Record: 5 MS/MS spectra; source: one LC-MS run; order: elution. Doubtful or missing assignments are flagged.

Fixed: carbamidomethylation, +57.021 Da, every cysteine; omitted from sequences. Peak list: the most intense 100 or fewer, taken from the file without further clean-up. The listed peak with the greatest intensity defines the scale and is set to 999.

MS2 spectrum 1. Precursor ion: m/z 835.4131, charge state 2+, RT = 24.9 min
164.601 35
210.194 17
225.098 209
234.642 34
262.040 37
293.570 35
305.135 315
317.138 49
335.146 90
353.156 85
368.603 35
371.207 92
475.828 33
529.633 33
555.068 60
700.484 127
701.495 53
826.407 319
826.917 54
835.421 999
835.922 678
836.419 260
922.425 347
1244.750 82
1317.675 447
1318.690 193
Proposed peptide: HSQPVAKPAHMDHSK
Estimated confidence: 0.90
Chemical formula: C71H112N24O21S; Calculated mass: 1668.8155 Da; Intensity explained: 79%; Protein match: Copper resistance protein B (copB-II, Q88C04); Stretches of unproven order: H1-S2, P4-K7, P8-D12, H13-K15
Assigned peaks: 225.098 = b2, 335.146 = b3-H2O, 353.156 = b3, 371.207 = y3, 826.407 = precursor-H2O 2+, 835.421 = precursor 2+, 835.922 = precursor 2+ iso1, 836.419 = precursor 2+ iso2, 922.425 = y8, 1317.675 = y12, 1318.690 = y12 iso1

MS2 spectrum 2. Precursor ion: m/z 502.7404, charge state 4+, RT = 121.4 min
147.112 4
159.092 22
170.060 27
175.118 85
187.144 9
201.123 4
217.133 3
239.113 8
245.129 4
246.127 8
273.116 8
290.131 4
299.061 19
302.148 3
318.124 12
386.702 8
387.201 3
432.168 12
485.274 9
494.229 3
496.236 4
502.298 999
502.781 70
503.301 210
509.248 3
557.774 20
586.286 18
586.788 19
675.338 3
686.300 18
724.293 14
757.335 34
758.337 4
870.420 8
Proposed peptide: THQNQDLGPFIAHEMNR
Estimated confidence: 0.99
Chemical formula: C85H130N28O27S; Calculated mass: 2006.9381 Da; Intensity explained: 15%; Protein match: NADH-quinone oxidoreductase subunit G (nuoG, Q88FH2); Stretches of unproven order: T1-H2, Q3-D6, H13-N16
Assigned peaks: 175.118 = y1, 217.133 = internal-PF-CO, 239.113 = b2, 245.129 = internal-PF, 302.148 = internal-GPF, 496.236 = b9 2+, 509.248 = y8 2+, 557.774 = y9 2+, 586.286 = y10 2+, 586.788 = y10 2+ iso1, 686.300 = y5, 724.293 = b6, 757.335 = y6, 758.337 = y6 iso1, 870.420 = y7

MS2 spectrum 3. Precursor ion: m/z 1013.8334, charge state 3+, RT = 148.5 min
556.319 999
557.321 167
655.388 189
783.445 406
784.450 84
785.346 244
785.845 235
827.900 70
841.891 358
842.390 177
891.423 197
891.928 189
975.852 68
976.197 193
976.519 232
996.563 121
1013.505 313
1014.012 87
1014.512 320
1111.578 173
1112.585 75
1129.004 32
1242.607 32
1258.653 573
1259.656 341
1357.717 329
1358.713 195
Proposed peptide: VEDKLGQHASDTCQIVFDNVQVPVANR
Estimated confidence: 0.90
Chemical formula: C129H207N39O44S; Calculated mass: 3038.4880 Da; Intensity explained: 79%; Protein match: 3-sulfinopropanoyl-CoA desulfinase (acd, Q88KS3); Stretches of unproven order: V1-Q14, N19-V20, P23-R27
Assigned peaks: 556.319 = y5, 557.321 = y5 iso1, 655.388 = y6, 783.445 = y7, 784.450 = y7 iso1, 785.346 = b14 2+, 785.845 = b14 2+ iso1, 841.891 = b15 2+, 842.390 = b15 2+ iso1, 891.423 = b16 2+, 891.928 = b16 2+ iso1, 996.563 = y9, 1111.578 = y10, 1112.585 = y10 iso1, 1258.653 = y11, 1259.656 = y11 iso1, 1357.717 = y12, 1358.713 = y12 iso1

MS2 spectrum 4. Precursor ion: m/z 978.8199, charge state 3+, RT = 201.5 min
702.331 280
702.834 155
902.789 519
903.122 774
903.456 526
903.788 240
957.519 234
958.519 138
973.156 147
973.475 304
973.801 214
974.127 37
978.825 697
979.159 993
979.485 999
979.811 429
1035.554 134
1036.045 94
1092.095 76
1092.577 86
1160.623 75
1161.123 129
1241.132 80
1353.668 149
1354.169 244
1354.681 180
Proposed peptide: NNPECHLIVLLIDERPEEVTEMQR
Estimated confidence: 0.60
Next best: something else (0.40)
Assigned peaks: 702.331 = y11 2+, 702.834 = y11 2+ iso1, 902.789 = y22 3+, 903.122 = y22 3+ iso1, 903.456 = y22 3+ iso2, 903.788 = y22 3+ iso3, 957.519 = b16 2+, 973.156 = precursor-NH3 3+, 978.825 = precursor 3+, 979.159 = precursor 3+ iso1, 1035.554 = y17 2+, 1092.095 = y18 2+, 1160.623 = y19 2+, 1161.123 = y19 2+ iso1, 1353.668 = y22 2+, 1354.169 = y22 2+ iso1, 1354.681 = y22 2+ iso2

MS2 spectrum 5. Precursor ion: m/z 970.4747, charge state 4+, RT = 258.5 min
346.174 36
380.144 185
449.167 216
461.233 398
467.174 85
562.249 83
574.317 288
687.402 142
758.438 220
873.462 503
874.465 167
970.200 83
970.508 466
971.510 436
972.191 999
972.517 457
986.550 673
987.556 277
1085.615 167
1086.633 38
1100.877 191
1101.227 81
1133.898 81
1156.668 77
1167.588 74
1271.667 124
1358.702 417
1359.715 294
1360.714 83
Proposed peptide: SEYSLFTSESVSEGHPDKIADQISDAVLDAIIAQDK
Estimated confidence: 0.90
Chemical formula: C168H264N42O63; Calculated mass: 3877.8745 Da; Intensity explained: 60%; Protein match: S-adenosylmethionine synthase (metK, Q88D60); Stretches of unproven order: S1-Y3, L5-I23, A33-K36
Assigned peaks: 380.144 = b3, 449.167 = b4-H2O, 461.233 = y4, 467.174 = b4, 562.249 = b5-H2O, 574.317 = y5, 687.402 = y6, 758.438 = y7, 873.462 = y8, 874.465 = y8 iso1, 986.550 = y9, 987.556 = y9 iso1, 1085.615 = y10, 1156.668 = y11, 1271.667 = y12, 1358.702 = y13, 1359.715 = y13 iso1, 1360.714 = y13 iso2

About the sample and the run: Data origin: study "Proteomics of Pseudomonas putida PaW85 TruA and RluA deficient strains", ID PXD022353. Source organism: Pseudomonas putida KT2440. Digestion enzyme: trypsin. Data were collected on LTQ Orbitrap XL.